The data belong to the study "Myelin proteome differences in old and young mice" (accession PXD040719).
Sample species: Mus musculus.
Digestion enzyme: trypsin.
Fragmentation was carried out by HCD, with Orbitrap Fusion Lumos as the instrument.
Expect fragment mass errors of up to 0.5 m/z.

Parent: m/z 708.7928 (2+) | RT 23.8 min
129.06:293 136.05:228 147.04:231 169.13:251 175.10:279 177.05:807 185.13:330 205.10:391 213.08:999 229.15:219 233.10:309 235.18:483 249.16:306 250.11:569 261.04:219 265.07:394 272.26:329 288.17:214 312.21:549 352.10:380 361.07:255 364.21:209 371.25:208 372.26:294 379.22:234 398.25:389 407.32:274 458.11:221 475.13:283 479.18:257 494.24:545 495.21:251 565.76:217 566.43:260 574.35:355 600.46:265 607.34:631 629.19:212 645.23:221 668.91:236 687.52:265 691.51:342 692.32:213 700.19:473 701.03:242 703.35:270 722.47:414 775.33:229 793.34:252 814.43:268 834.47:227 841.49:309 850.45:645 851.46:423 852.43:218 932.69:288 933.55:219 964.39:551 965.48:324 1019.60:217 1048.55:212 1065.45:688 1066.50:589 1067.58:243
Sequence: GFM(ox)TNGADIDECK, probability 0.99
PTMs: oxidation on M3; Elemental formula: C57H89N15O23S2; Monoisotopic mass: 1415.5697 Da; Explained intensity: 38%; Cleavages seen: 11 of 12; Precursor neutral mass: 1415.571 Da; Order not shown by the fragments: G1-F2
Ions assigned: 147.04 [y1], 250.11 [y2], 379.22 [y3], 494.24 [y4], 607.34 [y5], 722.47 [y6], 793.34 [y7], 850.45 [y8], 964.39 [y9], 1065.45 [y10], 205.10 [b2], 352.10 [b3], 129.06 [y1-18], 775.33 [y7-18], 177.05 [a2], 851.46 [y8+i], 965.48 [y9+i], 1066.50 [y10+i]